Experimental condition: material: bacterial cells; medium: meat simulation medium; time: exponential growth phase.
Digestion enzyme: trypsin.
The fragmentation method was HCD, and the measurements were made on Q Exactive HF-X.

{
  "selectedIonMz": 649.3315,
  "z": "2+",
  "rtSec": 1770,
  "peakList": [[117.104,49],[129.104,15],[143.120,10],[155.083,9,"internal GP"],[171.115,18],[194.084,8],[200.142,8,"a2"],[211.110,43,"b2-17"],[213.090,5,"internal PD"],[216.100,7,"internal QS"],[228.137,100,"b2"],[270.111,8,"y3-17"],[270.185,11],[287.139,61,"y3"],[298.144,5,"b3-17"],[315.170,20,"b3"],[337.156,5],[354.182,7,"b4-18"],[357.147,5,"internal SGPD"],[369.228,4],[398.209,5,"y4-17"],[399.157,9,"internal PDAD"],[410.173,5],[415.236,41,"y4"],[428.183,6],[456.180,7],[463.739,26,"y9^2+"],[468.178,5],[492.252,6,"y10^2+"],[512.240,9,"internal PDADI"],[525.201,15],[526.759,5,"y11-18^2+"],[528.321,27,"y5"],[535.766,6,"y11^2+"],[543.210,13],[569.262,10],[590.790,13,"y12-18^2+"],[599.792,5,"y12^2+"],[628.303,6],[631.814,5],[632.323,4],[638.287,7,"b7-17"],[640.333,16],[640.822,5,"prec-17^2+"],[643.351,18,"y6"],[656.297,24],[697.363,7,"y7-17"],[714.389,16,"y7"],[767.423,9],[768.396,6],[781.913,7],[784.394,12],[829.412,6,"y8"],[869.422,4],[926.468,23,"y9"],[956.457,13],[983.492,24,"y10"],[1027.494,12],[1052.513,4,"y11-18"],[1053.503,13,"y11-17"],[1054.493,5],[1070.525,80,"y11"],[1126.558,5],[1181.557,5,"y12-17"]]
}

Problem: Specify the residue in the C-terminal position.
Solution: N, asparagine.

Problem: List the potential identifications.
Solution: VQSGPDADIKPGN
P(correct): 99%
Runners-up: -

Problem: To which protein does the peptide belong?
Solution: Large ribosomal subunit protein uL2 (rplB, A0AB35G078, Leuconostoc gelidum), residues 116 to 128.

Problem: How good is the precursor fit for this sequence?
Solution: Calculation gives m/z 649.3228, hence an error of +13.4 ppm.

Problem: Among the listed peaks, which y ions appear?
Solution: y3, y4, y5, y6, y7, y8, y9, y10, y11 and y12.

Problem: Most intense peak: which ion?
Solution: The peak at m/z 228.137 belongs to b2, i.e. the first 2 residues (VQ), charge 1+.